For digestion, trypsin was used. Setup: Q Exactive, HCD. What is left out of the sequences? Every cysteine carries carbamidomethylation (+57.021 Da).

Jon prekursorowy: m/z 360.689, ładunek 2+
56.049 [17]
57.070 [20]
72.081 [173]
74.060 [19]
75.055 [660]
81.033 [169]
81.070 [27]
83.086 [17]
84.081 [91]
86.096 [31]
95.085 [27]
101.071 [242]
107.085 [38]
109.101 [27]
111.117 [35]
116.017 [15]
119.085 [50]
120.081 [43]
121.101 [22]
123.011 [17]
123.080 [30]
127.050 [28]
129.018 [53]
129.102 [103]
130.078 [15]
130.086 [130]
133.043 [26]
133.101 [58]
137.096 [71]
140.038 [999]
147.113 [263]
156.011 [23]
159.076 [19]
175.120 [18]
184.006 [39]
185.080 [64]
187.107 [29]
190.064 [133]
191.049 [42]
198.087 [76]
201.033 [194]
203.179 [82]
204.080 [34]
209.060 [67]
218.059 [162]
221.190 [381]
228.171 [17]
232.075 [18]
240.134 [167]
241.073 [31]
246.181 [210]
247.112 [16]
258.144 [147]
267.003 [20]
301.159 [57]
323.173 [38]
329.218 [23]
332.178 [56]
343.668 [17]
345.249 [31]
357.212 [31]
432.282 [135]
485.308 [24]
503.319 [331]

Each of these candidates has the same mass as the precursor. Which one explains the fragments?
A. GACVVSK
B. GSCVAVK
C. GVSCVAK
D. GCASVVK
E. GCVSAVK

Pick D, GCASVVK.

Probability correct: 99%
Peak assignments: V immonium = 72.081; K-17 immonium = 84.081; y1-18 = 129.102; y1-17 = 130.086; C(cam) immonium = 133.043; y1 = 147.113; a2 = 190.064; b2 = 218.059; y2-18 = 228.171; int ASV-18 = 240.134; y2 = 246.181; int ASV = 258.144; y6-18^2+ = 323.173; y6^2+ = 332.178; y3 = 345.249; int ASVV = 357.212; y4 = 432.282; y5-18 = 485.308; y5 = 503.319